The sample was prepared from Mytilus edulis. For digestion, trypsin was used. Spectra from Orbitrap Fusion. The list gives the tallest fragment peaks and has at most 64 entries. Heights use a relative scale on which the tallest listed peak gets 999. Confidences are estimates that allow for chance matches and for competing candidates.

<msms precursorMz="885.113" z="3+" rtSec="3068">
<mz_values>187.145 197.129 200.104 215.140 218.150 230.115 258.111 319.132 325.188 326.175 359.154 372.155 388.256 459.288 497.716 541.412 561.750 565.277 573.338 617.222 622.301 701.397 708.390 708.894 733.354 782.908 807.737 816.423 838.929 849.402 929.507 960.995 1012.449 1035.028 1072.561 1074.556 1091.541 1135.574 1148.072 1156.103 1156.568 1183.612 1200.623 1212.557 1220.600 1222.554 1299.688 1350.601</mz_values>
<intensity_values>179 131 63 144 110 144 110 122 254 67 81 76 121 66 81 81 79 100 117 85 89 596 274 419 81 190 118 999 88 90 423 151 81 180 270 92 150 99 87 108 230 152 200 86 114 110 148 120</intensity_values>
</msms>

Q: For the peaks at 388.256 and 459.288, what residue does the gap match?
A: The residue matching the gap of 71.032 is alanine (A), residue mass 71.037.

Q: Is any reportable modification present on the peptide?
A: Yes - methylation on E14.

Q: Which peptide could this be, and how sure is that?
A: LTQENFDLQHQVQE[+14.0157]LDGANAGLAK, very likely, 90%

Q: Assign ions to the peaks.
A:
218.150 y2
388.256 y4
459.288 y5
573.338 y6
701.397 y8
816.423 y9
929.507 y10
1072.561 y11
1200.623 y12
1299.688 y13
782.908 y15++
960.995 y18++
1091.541 y20++
215.140 b2
733.354 b6
1183.612 y12-NH3
197.129 b2-H2O
325.188 b3-H2O
326.175 b3-NH3
187.145 a2
230.115 internal TQ
258.111 internal QE
359.154 internal TQE

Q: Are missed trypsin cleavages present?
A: Zero missed sites.

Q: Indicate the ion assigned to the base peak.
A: m/z 816.423 = y9; the last 9 residues (DGANAGLAK), charge 1+.